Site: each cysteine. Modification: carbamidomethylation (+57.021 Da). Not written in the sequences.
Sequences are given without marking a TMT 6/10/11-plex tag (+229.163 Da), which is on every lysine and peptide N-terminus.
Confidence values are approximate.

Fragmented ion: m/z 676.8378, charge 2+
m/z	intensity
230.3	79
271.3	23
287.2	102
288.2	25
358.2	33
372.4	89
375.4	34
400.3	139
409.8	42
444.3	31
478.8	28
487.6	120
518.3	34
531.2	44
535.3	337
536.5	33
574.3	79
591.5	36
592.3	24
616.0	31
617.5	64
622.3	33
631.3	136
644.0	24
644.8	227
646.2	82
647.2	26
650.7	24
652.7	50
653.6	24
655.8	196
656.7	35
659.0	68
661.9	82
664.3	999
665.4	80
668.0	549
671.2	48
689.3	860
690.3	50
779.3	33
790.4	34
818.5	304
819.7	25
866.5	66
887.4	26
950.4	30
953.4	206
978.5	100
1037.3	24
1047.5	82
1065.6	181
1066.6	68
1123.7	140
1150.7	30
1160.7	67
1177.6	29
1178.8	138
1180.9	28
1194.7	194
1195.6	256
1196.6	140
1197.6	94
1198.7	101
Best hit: GLSSDECSLR (99%)
Formula: C51[13C]4H94N15[15N]O21S | Calculated mass: 1351.6605 Da | Precursor mass error: +0.4 ppm | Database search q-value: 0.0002 | Species: Paratrimastix pyriformis | Neutral mass: 1351.661 Da | Order taken from the database: L9-R10
Identified fragments:
- y5, 664.3
- b5, 689.3
- prec-H2O²⁺, 668.0
- y4, 535.3
- b6, 818.5
- y8, 953.4
- b8, 1065.6
- b2, 400.3
- b1, 287.2
- b7, 978.5
- a2, 372.4
- b8-H2O, 1047.5
- y5 iso1, 665.4
- b4, 574.3
- b9-H2O, 1160.7
- y7, 866.5
- b5 iso1, 690.3
- y4-NH3, 518.3
- a6, 790.4
- y3, 375.4
- y3-NH3, 358.2
- y6, 779.3
- a9, 1150.7
- y2, 288.2
- y2-NH3, 271.3

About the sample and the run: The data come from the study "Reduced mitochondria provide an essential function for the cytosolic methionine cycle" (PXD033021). The sample analysed here came from Paratrimastix pyriformis. Experimental condition: material: cells; tmt channels: differential centrifugation subcellular fractions (LOPIT). Peptides were produced with trypsin as the protease. Fragment spectra were generated by CID and measured on Orbitrap Fusion. Fragments were measured at unit resolution, so match them within 0.5 m/z.